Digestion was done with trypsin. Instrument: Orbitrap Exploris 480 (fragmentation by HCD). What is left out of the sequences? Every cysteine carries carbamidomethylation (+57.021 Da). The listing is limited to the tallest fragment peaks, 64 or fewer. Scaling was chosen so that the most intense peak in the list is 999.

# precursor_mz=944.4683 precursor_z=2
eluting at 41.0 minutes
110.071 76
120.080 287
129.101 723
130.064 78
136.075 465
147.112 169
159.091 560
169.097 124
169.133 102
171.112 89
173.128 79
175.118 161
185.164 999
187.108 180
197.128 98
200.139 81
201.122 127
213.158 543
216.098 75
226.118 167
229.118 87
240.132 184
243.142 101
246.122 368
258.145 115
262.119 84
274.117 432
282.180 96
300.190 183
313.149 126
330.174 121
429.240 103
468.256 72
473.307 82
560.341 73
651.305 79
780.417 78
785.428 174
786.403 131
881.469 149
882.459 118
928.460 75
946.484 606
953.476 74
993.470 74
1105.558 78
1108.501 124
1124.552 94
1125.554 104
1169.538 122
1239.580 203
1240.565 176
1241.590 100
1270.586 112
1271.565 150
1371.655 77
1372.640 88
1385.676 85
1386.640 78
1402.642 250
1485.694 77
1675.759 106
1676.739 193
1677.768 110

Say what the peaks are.
y4	473.307
y5	560.341
y7	780.417
y8	881.469
y10	1124.552
y11	1239.580
y12	1402.642
y14	1675.759
b2	213.158
b3	300.190
b9	1108.501
b3-H2O	282.180
b4-H2O	468.256
a2	185.164
int. SNK	330.174
int. SNKV	429.240
immonium Y	136.075
immonium W	159.091
y10 isotope	1125.554

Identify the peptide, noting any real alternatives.
LVSWYDNETGYSNKVL
P(correct): 90%

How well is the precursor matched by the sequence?
Theory gives m/z 944.4598; the error is then +9.0 ppm.

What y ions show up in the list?
y4, y5, y7, y8, y10, y11, y12 and y14.